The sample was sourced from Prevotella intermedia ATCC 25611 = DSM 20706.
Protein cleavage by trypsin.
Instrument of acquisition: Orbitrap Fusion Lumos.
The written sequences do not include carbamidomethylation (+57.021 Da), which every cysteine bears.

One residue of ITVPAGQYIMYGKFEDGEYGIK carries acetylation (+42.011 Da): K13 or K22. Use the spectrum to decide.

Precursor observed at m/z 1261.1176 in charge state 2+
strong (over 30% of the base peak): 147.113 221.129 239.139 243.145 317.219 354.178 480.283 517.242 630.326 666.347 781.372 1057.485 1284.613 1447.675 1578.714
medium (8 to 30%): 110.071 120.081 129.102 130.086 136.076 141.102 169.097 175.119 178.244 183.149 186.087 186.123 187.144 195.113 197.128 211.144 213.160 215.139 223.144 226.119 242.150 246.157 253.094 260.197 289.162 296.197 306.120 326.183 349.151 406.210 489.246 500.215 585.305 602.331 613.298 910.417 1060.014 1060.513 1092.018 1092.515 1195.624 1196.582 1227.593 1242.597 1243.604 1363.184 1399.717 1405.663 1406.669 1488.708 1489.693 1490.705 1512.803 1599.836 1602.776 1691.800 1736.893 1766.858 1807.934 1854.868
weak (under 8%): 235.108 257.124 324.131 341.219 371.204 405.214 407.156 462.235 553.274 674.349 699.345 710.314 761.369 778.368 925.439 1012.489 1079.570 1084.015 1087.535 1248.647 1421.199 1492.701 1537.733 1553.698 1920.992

The assignment to K13 agrees with y4 at 480.283, y6 at 666.347 and y9 at 1057.485, while the assignment to K22 does not. The peptide is ITVPAGQYIMYGK[Acetyl]FEDGEYGIK; the site is K13.

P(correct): 90%
Peak annotations:
ion	m/z
imm. F	120.081
y1-H2O	129.102
y1-NH3	130.086
imm. Y	136.076
y1	147.113
a2	187.144
b2-H2O	197.128
b2	215.139
PAG internal	226.119
AGQ internal	257.124
y2	260.197
b3-H2O	296.197
y3	317.219
GQY internal	349.151
PAGQ internal	354.178
QYI internal	405.214
GEYG internal	407.156
GQYI internal	462.235
y4	480.283
PAGQY internal	517.242
PAGQYI internal	630.326
y6	666.347
y7	781.372
y8	910.417
y9	1057.485
y10	1227.593
y11	1284.613
y12	1447.675
y13	1578.714
y14	1691.800
y15	1854.868